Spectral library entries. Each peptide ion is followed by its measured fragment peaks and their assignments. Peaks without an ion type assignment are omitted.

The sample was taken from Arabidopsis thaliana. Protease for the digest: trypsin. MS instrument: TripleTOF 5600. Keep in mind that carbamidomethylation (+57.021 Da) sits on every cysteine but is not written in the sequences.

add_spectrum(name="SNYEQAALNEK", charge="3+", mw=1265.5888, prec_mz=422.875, mz=[276.159,390.203,494.184,503.283,574.316,622.255,645.356], intensity=[15,48,25,70,100,36,59], annotation=["y2","y3","b4","y4","y5","b5","y6"])
P(correct): 99%

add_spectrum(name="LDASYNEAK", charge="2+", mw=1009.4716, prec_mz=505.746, mz=[136.077,147.114,201.125,229.121,444.216,461.237,496.742,624.303,711.333,782.373,897.396], intensity=[8,8,8,30,10,18,9,35,48,100,79], annotation=["Y immonium","y1","a2","b2","y4-17","y4","p-18^2","y5","y6","y7","y8"])
P(correct): 99%